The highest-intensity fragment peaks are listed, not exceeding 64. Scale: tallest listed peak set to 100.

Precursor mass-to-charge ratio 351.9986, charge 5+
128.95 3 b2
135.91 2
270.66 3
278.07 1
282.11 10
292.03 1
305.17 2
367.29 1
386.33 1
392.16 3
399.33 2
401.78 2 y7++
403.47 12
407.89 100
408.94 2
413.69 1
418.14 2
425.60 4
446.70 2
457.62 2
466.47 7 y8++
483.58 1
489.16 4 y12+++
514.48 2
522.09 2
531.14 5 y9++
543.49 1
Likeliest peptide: GAYKYLEELAKKKQS
Estimated confidence: 99%
PTMs: none; Precursor mass error: -0.0 ppm; Matched intensity: 12%; Bonds covered: 5 of 14; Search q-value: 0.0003; Precursor neutral mass: 1754.957 Da; Order taken from the database: G1-A2, K4-L6, L9-S15

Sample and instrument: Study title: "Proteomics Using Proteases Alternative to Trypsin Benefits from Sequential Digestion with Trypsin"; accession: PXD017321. This one is from Schizosaccharomyces pombe OY26. Recorded for this sample: strain: oy26; material: whole cell lysate; extract: in-gel digest with AspN. The enzyme used for digestion was Asp-N. Recorded with CID fragmentation (instrument: LTQ Orbitrap Elite). Fragments were measured at unit resolution, so match them within 0.5 m/z.